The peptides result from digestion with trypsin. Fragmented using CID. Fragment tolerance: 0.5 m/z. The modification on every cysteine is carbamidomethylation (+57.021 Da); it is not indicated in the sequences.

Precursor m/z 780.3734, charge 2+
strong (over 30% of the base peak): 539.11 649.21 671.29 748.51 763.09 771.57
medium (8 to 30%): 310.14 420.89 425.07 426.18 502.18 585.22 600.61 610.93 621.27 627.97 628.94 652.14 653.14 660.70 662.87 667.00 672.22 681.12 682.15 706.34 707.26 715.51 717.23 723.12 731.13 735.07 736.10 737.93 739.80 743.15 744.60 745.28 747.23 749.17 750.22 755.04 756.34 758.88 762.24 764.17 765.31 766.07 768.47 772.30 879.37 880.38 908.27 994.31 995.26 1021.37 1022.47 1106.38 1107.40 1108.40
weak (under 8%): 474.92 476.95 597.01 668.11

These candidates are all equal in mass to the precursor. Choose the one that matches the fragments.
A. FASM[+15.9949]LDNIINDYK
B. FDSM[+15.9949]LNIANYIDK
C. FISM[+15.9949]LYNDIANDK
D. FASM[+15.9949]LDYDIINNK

Answer: A
In terms of matched b and y ions, the counts are 14 for A, 6 for B, 3 for C and 7 for D.

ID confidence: 0.99
Interpreted peaks: y2+ 310.14 | y3+ 425.07 | y4+ 539.11 | y5+ 652.14 | y11++ 671.29 | b6+ 681.12 | y6-H2O+ 747.23 | y6+ 765.31 | precursor-H2O++ 771.57 | y7+ 879.37 | b8+ 908.27 | y8+ 994.31 | b9+ 1021.37 | b9+ iso1 1022.47 | y9+ 1107.40 | y9+ iso1 1108.40